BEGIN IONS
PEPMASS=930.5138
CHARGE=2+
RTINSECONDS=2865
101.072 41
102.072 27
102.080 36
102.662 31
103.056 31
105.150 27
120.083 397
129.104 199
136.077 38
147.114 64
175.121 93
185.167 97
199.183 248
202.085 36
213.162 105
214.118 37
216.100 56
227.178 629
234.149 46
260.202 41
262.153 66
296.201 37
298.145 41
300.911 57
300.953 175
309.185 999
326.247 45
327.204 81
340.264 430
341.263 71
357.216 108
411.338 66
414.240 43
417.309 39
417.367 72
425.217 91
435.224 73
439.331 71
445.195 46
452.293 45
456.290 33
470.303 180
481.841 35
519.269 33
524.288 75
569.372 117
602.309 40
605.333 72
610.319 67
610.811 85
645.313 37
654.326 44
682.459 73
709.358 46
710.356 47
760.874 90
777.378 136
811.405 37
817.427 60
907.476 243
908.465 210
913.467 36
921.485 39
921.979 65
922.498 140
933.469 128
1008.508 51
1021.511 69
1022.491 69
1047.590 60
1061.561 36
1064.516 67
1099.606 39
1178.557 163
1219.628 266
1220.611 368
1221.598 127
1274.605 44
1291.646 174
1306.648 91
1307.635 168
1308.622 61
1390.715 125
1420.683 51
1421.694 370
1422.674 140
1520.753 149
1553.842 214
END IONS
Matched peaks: 147.114 is y1 +K, 234.149 is y2 +S, 435.224 is y4 +SN, 605.333 is y6 +AV, 777.378 is y8 +GD, 933.469 is y10 +GV, 1064.516 is y11 +M, 1178.557 is y12 +N, 1291.646 is y13 +L, 1390.715 is y14 +V, 357.216 is b3 +IDK, 470.303 is b4 +I, 569.372 is b5 +V, 682.459 is b6 +L, 129.104 is y1-H2O, 1274.605 is y13-NH3, 452.293 is b4-H2O
Match: IDKIVLNMGVGDAVSNSK
Confidence in the match: 99%
PTMs: none; Chemical formula: C79H138N22O27S; Theoretical neutral mass: 1858.9822 Da; Precursor mass error: +16.5 ppm; Share of listed intensity explained: 18%; Backbone bonds with an ion: 11 of 17; From protein: Large ribosomal subunit protein uL5 (rplE, A0AB35G0G1); Protein's organism: Leuconostoc gelidum; Neutral mass: 1859.013 Da

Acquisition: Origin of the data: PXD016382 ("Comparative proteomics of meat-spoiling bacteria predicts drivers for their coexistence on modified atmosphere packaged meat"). Sample details: material: bacterial cells; medium: meat simulation medium; time: exponential growth phase. Proteolysis: trypsin. These are HCD spectra acquired on Q Exactive HF-X.